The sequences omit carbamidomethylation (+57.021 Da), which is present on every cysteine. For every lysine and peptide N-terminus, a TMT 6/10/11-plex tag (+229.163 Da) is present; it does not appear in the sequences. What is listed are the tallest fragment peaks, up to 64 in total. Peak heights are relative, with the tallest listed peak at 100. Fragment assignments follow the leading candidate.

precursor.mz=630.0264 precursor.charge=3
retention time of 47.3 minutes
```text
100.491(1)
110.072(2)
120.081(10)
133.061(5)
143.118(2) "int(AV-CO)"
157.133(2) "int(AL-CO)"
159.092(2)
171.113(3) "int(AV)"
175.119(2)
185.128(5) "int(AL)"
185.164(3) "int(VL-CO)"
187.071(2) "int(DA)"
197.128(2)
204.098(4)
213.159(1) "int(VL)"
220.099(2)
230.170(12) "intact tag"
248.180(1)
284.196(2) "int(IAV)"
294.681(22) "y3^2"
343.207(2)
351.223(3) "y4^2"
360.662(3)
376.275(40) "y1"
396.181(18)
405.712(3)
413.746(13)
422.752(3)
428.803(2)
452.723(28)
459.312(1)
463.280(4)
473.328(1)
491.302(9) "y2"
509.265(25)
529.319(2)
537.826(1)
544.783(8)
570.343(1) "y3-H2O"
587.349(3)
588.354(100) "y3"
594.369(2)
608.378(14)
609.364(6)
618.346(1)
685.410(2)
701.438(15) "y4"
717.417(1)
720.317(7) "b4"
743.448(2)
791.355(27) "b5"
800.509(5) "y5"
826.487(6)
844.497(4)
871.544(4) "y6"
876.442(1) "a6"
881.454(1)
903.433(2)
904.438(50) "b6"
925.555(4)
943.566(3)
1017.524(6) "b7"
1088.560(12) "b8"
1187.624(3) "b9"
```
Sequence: NTCDALIAVLPDK, high, 99%
Molecular formula: C77[13C]8H144N18[15N]2O25S
Calculated mass: 1887.0541 Da
Explained intensity: 63%
Bond coverage: 9 of 12
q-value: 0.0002
Stretches of unproven order: N1-D4

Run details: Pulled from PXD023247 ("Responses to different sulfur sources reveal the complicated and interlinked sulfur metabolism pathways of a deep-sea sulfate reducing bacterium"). Sample: Oceanidesulfovibrio marinus. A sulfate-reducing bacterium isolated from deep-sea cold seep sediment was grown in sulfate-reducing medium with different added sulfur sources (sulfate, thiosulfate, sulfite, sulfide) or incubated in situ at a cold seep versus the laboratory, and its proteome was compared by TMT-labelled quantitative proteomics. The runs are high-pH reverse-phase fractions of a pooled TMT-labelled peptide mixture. The proteins were cleaved with trypsin. The instrument in this experiment was Q Exactive Plus; ions were fragmented by HCD.